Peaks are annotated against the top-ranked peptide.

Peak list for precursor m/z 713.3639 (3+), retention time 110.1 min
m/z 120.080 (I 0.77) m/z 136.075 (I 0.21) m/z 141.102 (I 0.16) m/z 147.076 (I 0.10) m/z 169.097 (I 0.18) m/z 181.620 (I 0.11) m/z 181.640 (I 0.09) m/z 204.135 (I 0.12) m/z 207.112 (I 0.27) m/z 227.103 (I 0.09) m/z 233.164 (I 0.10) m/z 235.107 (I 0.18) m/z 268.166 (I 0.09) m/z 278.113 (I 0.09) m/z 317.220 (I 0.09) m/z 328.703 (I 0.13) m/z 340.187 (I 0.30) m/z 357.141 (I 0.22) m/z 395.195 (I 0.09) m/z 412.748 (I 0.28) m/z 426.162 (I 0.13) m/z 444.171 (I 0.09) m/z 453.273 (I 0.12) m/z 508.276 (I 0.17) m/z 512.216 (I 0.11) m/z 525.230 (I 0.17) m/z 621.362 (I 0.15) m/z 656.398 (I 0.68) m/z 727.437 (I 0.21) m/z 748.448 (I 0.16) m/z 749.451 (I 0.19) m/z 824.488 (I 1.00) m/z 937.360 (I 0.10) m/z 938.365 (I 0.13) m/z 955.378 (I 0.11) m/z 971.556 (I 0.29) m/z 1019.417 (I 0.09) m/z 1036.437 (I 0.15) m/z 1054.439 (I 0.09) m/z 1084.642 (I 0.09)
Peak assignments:
120.080  F immonium
136.075  Y immonium
141.102  internal-PA-CO
169.097  internal-PA
204.135  y2
207.112  a2
227.103  internal-PE
235.107  b2
278.113  internal-YN
317.220  y3
328.703  y6 2+
340.187  internal-PEL
357.141  internal-PGSD
395.195  internal-PAPE
412.748  y8 2+
444.171  internal-PGSDS
453.273  internal-PELI
508.276  internal-PAPEL
512.216  b4
621.362  internal-PAPELI
656.398  y6
727.437  y7
824.488  y8
955.378  b9
971.556  y9
1036.437  b10-H2O
1054.439  b10
1084.642  y10
Candidate sequences:
1) SFYNPGSDSVIFPAPELIGK - 0.99
PTMs: none; Molecular formula: C100H148N22O30; Monoisotopic mass: 2137.0732 Da; Mass error: -1.5 ppm; Explained intensity: 82%; Bonds covered: 10 of 19; Protein's organism: Arabidopsis thaliana

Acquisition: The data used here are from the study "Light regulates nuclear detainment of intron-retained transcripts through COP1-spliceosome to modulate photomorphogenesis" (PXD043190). The sample analysed here came from Arabidopsis thaliana. The digesting enzyme was trypsin. The instrument was Orbitrap Fusion, and the fragmentation method was HCD.